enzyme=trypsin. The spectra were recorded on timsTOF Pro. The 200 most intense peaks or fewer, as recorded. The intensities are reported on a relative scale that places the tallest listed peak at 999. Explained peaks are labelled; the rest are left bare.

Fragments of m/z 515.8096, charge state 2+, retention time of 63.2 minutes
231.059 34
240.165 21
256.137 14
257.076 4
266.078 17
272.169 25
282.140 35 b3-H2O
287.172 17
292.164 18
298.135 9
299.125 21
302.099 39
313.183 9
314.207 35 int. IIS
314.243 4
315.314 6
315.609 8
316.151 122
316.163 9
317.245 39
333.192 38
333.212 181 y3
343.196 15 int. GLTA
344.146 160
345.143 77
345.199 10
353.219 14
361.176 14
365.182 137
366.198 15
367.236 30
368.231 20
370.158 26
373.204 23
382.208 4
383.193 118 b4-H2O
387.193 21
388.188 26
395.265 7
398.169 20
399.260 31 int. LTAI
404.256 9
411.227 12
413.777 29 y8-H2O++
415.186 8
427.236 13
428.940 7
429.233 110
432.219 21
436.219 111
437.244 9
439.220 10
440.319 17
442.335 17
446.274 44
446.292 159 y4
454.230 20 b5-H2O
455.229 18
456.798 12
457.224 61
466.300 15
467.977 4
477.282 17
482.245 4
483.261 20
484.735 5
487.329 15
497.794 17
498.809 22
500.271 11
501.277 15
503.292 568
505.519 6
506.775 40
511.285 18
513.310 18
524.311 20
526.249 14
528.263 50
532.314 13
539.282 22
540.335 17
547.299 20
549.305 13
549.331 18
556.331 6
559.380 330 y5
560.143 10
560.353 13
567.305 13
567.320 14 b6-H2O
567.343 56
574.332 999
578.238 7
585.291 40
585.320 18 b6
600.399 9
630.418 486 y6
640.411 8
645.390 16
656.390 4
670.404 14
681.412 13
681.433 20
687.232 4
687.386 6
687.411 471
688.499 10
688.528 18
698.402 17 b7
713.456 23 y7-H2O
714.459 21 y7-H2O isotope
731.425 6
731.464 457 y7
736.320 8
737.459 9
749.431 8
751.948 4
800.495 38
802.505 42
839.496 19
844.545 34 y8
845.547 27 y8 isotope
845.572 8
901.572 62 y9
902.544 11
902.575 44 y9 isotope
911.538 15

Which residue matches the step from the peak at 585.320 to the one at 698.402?
Gap 113.082: leucine or isoleucine (L/I), residue mass 113.084.

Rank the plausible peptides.
EGLTAIISVK
Reliability: high

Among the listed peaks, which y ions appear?
y3, y4, y5, y6, y7, y8 and y9.